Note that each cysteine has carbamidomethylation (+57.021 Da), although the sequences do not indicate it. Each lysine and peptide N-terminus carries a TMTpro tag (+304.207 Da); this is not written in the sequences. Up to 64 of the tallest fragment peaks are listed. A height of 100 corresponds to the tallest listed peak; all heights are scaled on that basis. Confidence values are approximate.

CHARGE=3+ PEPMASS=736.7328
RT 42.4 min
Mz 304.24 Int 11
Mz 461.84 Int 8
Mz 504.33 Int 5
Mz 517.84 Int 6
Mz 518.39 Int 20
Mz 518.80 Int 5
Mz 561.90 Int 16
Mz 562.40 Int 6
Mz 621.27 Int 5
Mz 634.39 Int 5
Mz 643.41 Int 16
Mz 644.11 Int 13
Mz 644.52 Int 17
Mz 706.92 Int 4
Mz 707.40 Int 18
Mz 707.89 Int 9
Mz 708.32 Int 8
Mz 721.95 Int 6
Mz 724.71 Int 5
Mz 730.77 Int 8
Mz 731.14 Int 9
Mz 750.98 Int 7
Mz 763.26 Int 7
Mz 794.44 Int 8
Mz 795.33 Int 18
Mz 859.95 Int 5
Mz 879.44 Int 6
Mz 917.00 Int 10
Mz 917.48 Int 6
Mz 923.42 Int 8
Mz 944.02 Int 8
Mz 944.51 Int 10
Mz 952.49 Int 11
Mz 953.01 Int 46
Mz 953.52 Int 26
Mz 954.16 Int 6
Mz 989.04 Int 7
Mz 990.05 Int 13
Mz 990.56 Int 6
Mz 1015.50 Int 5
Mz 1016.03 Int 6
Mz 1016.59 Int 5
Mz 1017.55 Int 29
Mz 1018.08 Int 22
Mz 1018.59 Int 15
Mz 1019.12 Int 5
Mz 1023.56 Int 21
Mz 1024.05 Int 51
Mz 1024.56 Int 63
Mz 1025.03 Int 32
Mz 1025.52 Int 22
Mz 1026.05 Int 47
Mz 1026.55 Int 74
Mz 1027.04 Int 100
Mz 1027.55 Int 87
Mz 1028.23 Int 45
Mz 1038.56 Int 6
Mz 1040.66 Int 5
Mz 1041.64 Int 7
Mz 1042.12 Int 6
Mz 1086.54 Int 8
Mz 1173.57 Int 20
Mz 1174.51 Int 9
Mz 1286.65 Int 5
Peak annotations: 304.24 = y2 | 461.84 = b3^2 | 518.39 = b4^2 | 561.90 = b5^2 | 621.27 = y5 | 643.41 = b6^2 | 644.11 = y11^2 | 707.40 = b7^2 | 731.14 = precursor-18^3 | 750.98 = b8^2 | 794.44 = b9^2 | 795.33 = y7 | 859.95 = y12^2 | 879.44 = b11-18^2 | 917.00 = y13^2 | 923.42 = y8 | 944.02 = b12-18^2 | 953.01 = b12^2 | 1017.55 = b13^2 or b4-18 | 1086.54 = y9 | 1173.57 = y10 | 1174.51 = y10 isotope | 1286.65 = y11
Ranking:
  ANKISYQSSSTEER [99%]
Mods: only the fixed ones
Formula: C81[13C]14H156N22[15N]4O33
Matched intensity: 27%
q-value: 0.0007
Precursor neutral mass: 2207.177 Da

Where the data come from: Sampled organism(s): Macaca mulatta. Recorded for this sample: run type: fraction series; material: seminal fluid; mixed conditions: pre-THC, moderate THC, heavy THC and post-discontinuation samples plus pooled reference. Peptides were produced with trypsin as the protease. Recorded on Orbitrap Fusion. MS2 resolution: low (0.5 m/z tolerance).